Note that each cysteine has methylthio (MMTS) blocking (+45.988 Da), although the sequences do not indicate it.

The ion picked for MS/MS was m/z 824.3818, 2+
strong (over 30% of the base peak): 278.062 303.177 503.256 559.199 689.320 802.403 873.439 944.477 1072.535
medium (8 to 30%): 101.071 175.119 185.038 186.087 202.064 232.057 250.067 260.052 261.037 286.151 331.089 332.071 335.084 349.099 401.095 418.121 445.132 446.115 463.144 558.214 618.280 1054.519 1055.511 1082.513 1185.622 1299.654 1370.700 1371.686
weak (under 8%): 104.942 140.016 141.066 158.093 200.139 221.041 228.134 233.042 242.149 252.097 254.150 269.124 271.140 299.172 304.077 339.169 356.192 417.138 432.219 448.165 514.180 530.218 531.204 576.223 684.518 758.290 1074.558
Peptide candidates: {"QCANLQAAIADAEQR": "99%"}
Formula: C65H110N22O24S2 | Monoisotopic mass: 1646.7505 Da | Precursor mass error: -0.9 ppm | Intensity explained: 83% | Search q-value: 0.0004
Identified fragments: 944.477 [y9]; 503.256 [y4]; 1072.535 [y10]; 873.439 [y8]; 689.320 [y6]; 303.177 [y2]; 802.403 [y7]; 559.199 [b5-17]; 278.062 [b2]; 446.115 [b4-17]; 1185.622 [y11]; 1055.511 [y10-17]; 349.099 [b3]; 175.119 [y1]; 186.087 [internal AN]; 1299.654 [y12]; 101.071 [a1]; 332.071 [b3-17]; 1370.700 [y13]; 445.132 [b4-18]; 250.067 [a2]; 463.144 [b4]; 335.084 [internal CAN]; 260.052 [b2-18]; 618.280 [y5]; 286.151 [y2-17]; 331.089 [b3-18]; 558.214 [b5-18]; 1054.519 [y10-18]; 261.037 [b2-17]; 758.290 [b7-17]; 576.223 [b5]; 299.172 [internal ANL]; 242.149 [internal LQ]; 448.165 [internal CANL]; 200.139 [internal NL-28]; 432.219 [y3]; 271.140 [internal QAA]; 356.192 [internal NLQ]; 221.041 [internal CA]; 158.093 [y1-17]; 228.134 [internal NL]

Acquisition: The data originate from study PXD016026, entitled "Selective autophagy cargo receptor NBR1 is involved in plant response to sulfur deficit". Source organism: Arabidopsis thaliana. Sample conditions: treatment: sulfur sufficient. Proteolysis was carried out with trypsin. MS/MS on LTQ Orbitrap Velos, fragmentation by HCD.